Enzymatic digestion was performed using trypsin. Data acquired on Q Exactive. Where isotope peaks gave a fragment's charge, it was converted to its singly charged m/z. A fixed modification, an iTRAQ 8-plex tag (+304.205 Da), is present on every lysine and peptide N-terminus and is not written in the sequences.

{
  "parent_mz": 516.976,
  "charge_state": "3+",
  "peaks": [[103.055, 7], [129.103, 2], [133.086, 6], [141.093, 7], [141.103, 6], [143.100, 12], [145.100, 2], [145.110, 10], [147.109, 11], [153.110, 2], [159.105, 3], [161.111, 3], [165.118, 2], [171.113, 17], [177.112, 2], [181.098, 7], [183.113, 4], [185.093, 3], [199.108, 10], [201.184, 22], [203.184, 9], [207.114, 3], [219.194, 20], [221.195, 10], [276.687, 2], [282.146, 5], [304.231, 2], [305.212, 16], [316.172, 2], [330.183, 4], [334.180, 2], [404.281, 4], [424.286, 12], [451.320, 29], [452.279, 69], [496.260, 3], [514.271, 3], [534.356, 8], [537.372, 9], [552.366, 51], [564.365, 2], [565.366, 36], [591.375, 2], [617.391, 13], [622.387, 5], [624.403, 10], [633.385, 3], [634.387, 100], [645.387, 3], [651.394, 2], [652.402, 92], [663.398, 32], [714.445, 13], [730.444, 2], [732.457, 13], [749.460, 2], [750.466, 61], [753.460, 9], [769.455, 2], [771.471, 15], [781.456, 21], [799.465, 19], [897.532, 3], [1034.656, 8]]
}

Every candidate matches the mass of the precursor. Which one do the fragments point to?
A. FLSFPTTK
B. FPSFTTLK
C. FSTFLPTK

A, sequence FLSFPTTK.

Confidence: 99%
Identified fragments:
451.320: y1
552.366: y2
276.687: y2 2+
750.466: y4
897.532: y5
452.279: b1
565.366: b2
652.402: b3
799.465: b4
534.356: y2-H2O
732.457: y4-H2O
634.387: b3-H2O
781.456: b4-H2O
424.286: a1
537.372: a2
624.403: a3
771.471: a4
171.113: int(PT-CO)
181.098: int(PT-H2O)
199.108: int(PT)
305.212: tag ion